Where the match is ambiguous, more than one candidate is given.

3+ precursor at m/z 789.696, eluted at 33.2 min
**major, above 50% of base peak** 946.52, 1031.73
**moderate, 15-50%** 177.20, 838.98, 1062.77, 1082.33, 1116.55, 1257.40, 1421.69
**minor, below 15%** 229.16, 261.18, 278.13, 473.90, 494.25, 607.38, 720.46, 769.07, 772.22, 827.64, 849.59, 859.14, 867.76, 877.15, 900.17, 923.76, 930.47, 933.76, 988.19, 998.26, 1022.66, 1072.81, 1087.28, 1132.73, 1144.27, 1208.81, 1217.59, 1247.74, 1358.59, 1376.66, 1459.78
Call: [Carbamidomethyl]-FTSEETRPDDADPEILGFDR 85%
Modified residues: carbamidomethylation on the N-terminus; Cleavages seen: 13 of 19; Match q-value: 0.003; Measured neutral mass: 2366.066 Da; Residues whose order the peaks leave open: T6-R7, P8-D9, A11-D12, G17-R20
Annotation: 177.20 is a1 | 278.13 is a2 | 473.90 is y8 2+ | 494.25 is y4 | 607.38 is y5 | 720.46 is y6 | 849.59 is y7 | 859.14 is y15 2+ | 923.76 is y16 2+ | 946.52 is y8 | 988.19 is y17 2+ | 1022.66 is y18-H2O 2+ | 1031.73 is y18 2+ | 1082.33 is y19 2+ | 1132.73 is y10 | 1217.59 is b10-H2O | 1247.74 is y11 | 1421.69 is b12 | 1459.78 is y13

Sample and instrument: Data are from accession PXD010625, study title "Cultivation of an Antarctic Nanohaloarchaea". Digested with trypsin. Spectrometer: Orbitrap Fusion Lumos. The fragment scans are low resolution (about ±0.5 m/z).